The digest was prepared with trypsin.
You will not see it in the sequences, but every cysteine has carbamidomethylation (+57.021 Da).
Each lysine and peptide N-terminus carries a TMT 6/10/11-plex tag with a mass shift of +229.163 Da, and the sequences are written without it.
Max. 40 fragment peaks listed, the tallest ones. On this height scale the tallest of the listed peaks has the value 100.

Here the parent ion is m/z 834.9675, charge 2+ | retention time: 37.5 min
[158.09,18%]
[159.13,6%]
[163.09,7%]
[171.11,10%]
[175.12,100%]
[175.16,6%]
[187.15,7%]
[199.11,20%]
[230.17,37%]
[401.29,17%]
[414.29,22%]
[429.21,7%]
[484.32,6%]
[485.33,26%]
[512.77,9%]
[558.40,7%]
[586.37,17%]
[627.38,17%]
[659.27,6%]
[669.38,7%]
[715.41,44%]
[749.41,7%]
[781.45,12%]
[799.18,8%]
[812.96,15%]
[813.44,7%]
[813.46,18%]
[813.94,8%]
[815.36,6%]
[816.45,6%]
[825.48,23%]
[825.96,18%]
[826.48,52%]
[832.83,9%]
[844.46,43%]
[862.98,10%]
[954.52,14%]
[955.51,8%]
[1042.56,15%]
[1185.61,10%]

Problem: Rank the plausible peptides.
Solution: ALATEEPTPELLR
Match confidence: confident

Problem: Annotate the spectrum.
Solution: y1-NH3 (158.09) | internal-PT-CO (171.11) | y1 (175.12) | internal-PT (199.11) | whole tag (230.17) | y3 (401.29) | b2 (414.29) | b3 (485.33) | b4 (586.37) | y5 (627.38) | b5 (715.41) | y7 (825.48) | parent-H2O²⁺ (825.96) | b6 (844.46) | y8 (954.52) | b8 (1042.56)

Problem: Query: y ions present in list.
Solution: y1, y3, y5, y7 and y8.

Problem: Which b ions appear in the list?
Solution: b2, b3, b4, b5, b6 and b8.

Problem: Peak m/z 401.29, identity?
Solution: For m/z 401.29, the assignment is y3: the last 3 residues (LLR), charge 1+.

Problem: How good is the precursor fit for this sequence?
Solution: The mass error is -5.5 ppm, as the calculated m/z is 834.9721.